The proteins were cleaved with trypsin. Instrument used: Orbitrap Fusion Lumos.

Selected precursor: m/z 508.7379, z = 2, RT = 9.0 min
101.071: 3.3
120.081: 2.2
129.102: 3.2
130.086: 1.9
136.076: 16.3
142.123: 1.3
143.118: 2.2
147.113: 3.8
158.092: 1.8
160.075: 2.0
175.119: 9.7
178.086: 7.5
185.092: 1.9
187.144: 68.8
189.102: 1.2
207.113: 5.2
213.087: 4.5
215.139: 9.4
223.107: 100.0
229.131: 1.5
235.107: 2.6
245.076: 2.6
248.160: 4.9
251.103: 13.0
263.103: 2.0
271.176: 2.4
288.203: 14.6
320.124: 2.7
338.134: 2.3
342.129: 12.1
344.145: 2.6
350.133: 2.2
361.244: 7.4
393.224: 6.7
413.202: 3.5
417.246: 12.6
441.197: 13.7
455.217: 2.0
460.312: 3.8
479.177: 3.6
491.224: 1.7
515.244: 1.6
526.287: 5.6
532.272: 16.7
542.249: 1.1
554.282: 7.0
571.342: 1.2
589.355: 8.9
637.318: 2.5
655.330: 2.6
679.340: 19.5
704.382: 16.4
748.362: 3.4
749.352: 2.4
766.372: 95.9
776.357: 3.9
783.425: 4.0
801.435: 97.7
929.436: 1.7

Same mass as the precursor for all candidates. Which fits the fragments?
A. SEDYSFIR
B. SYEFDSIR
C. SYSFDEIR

Candidate C.

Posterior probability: 99%
Peak assignments:
y1	175.119
y2	288.203
y3	417.246
y4	532.272
y5	679.340
y6	766.372
y7	929.436
b2	251.103
b3	338.134
y1-NH3	158.092
y2-NH3	271.176
y4-NH3	515.244
y6-H2O	748.362
y6-NH3	749.352
b3-H2O	320.124
a2	223.107
internal-SF-CO	207.113
internal-SF	235.107
internal-DE	245.076
internal-FD	263.103
internal-SFD	350.133
internal-SFDE	479.177
imm F	120.081
imm Y	136.076